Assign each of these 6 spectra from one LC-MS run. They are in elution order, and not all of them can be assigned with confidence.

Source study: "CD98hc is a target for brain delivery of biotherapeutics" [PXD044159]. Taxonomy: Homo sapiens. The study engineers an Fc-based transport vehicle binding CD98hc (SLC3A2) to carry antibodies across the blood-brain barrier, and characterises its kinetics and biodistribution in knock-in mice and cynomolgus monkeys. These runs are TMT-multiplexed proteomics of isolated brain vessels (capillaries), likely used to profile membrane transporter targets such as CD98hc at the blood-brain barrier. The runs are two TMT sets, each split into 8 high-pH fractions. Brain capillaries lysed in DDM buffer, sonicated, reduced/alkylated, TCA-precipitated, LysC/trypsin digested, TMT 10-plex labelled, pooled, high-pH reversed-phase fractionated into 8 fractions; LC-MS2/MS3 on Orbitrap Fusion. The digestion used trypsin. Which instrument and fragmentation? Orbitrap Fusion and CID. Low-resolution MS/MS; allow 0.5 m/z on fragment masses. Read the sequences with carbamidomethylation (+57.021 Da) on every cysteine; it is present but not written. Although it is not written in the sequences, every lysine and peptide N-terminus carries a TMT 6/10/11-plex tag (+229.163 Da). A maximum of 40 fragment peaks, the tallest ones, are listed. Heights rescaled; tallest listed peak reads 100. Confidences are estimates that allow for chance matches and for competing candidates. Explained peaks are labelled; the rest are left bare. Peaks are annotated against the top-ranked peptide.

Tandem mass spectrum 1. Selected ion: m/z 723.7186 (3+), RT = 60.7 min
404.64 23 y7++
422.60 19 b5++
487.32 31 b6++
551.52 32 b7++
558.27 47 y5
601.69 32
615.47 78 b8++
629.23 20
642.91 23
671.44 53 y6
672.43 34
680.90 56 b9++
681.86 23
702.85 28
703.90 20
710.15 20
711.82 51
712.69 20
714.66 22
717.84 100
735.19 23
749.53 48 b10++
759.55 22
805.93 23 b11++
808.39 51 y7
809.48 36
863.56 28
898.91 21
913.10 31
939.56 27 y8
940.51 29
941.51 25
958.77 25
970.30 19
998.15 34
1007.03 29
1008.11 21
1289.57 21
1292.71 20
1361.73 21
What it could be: {"RSELEEQQMHLNVGLR via the M+1 peak": 0.45, "RSELEEQQ(deam)MHLNVGLR": 0.25, "RSELEEQ(deam)QMHLNVGLR": 0.15}

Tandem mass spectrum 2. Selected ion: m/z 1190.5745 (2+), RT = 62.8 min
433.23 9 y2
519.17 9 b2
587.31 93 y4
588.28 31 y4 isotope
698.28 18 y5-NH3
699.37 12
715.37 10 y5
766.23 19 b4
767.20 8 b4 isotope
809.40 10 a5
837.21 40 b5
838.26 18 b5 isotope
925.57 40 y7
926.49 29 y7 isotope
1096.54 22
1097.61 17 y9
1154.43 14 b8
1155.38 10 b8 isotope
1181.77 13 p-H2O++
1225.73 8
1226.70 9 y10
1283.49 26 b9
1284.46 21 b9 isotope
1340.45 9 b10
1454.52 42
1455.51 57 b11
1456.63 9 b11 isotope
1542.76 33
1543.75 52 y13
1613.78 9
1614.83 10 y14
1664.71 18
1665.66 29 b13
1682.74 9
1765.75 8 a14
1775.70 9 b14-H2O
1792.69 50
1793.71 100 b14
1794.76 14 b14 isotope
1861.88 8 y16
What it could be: {"CESCAPGYEGN(deam)PIQPGGK": 0.50, "CESCAPGYEGNPIQPGGK via the M+1 peak": 0.35}

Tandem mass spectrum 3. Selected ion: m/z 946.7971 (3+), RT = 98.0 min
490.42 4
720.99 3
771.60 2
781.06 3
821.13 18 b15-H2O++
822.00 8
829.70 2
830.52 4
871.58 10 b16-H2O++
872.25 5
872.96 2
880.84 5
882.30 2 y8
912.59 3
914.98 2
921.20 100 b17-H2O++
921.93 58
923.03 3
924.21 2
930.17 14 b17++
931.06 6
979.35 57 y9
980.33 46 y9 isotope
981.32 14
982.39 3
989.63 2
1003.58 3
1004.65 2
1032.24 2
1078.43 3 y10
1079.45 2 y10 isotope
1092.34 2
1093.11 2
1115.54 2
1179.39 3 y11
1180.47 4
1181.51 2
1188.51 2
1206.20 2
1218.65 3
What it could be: {"AASGPGPEQEASFTVTVPPSEGSSYR via the M+1 peak": 0.55}

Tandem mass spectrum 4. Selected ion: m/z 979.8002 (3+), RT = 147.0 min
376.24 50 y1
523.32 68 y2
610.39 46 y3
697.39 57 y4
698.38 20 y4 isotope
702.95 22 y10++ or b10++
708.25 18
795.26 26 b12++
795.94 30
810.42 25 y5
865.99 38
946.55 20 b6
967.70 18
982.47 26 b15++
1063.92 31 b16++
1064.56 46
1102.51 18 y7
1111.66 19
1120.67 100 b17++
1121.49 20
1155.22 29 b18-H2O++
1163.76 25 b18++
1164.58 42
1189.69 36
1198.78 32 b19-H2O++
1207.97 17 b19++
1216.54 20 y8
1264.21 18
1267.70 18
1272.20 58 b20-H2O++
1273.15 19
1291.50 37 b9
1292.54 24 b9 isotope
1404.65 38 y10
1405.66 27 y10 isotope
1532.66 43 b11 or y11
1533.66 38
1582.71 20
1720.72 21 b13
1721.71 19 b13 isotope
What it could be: {"NQDETEDTELQGMNEYLSSFK via the M+1 peak": 0.75, "N(deam)QDETEDTELQGMNEYLSSFK": 0.05}

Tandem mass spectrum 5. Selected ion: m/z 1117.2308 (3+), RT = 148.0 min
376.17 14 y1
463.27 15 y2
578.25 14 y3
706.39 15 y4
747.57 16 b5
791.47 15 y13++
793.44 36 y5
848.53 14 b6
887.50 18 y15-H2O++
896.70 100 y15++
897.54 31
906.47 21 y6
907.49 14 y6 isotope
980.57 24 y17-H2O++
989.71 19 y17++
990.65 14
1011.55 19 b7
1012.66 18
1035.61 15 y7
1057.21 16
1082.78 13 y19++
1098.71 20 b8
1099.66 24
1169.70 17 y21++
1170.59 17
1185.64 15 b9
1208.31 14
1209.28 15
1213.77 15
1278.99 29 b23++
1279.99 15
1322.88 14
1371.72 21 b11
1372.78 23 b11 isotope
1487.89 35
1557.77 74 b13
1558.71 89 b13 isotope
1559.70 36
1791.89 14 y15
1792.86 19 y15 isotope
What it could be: {"ISVFATYSSGEGEPLTGDATTELSQDSK via the M+1 peak": 0.90}

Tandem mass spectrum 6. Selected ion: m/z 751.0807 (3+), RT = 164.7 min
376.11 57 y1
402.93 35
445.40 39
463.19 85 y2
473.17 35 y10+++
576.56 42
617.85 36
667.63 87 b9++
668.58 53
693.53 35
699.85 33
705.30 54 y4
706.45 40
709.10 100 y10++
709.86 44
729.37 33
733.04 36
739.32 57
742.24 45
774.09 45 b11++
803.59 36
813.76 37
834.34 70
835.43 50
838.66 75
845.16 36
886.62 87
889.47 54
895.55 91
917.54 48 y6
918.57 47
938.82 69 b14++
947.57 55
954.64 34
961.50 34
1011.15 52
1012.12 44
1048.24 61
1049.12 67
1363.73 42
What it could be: {"Q(deam)AFEELRDDLVELSK": 0.85}